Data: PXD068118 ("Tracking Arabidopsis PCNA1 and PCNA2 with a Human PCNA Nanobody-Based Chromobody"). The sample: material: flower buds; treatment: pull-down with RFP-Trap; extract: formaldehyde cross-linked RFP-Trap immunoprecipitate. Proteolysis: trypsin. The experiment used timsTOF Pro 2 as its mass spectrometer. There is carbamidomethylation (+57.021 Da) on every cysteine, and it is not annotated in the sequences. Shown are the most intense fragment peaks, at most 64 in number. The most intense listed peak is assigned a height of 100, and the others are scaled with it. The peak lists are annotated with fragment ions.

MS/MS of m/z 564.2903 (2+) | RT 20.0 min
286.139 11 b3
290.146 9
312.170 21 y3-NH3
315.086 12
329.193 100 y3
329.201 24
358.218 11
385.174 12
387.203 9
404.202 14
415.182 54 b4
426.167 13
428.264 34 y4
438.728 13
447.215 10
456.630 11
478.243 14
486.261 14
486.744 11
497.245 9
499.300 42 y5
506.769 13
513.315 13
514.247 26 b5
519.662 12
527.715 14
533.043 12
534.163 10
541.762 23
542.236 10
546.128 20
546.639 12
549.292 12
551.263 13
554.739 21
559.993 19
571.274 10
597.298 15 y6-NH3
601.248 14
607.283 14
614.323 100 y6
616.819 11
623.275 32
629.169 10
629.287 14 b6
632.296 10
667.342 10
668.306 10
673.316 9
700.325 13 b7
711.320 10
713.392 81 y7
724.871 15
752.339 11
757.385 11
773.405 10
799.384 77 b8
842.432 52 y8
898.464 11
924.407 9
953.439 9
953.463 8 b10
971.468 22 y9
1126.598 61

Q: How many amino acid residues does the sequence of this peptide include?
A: 11 amino acid residues.

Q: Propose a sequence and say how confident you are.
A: GVEEVDAVPGR
Confidence in the match: confident, 99%

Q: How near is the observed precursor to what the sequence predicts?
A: Against the calculated m/z of 564.2882, the error is +3.7 ppm.

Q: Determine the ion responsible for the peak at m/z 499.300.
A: The peak at m/z 499.300 is the ion y5, which here means the last 5 residues (AVPGR), charge 1+.

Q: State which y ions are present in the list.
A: y3, y4, y5, y6, y7, y8 and y9.

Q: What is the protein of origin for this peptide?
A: UDP-N-acetylmuramoyl-L-alanyl-D-glutamate--2,6-diaminopimelate ligase MurE homolog, chloroplastic (MURE, F4I3P9), residues 570 to 580 (other genes whose proteins hold it: 3).